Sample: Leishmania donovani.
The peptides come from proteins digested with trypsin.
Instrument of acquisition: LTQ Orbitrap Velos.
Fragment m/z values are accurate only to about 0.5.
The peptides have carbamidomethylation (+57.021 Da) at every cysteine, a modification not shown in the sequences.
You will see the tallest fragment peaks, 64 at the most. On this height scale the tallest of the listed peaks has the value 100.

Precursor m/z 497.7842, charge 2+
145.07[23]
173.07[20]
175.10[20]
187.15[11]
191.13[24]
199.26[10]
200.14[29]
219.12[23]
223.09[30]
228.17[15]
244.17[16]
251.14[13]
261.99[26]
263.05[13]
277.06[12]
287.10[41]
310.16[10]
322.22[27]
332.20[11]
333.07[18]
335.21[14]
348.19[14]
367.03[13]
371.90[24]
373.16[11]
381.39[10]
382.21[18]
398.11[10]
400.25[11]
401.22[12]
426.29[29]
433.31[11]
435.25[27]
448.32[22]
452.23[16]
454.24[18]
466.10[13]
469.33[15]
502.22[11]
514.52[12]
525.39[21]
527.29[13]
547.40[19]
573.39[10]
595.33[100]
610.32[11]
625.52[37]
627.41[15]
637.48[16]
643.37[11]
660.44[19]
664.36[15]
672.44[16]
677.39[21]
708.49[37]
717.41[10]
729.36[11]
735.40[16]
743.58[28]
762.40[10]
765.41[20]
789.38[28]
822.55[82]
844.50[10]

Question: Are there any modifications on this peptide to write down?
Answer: No, none to report.

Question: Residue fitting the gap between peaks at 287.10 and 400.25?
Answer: Gap of 113.15 observed, consistent with residue mass 113.08 for leucine or isoleucine (L/I).

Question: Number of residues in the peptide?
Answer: 9 residues.

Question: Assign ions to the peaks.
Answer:
* 335.21 = y_3
* 448.32 = y_4
* 595.33 = y_5
* 708.49 = y_6
* 822.55 = y_7
* 173.07 = b_2
* 287.10 = b_3
* 400.25 = b_4
* 547.40 = b_5
* 660.44 = b_6
* 382.21 = b_4-H2O
* 643.37 = b_6-NH3
* 145.07 = a_2

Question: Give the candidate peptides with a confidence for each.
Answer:
  TANIFLTSK | 99%

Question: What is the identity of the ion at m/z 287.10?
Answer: The m/z 287.10 peak is b_3, meaning the first 3 residues (TAN), charge 1+.

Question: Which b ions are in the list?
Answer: b2, b3, b4, b5 and b6.

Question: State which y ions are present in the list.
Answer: y3, y4, y5, y6 and y7.

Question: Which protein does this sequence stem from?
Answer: non-specific serine/threonine protein kinase (LdCL_290032900, A0A3Q8IHH8), residues 151 to 159; it is shared, with other genes numbering 1.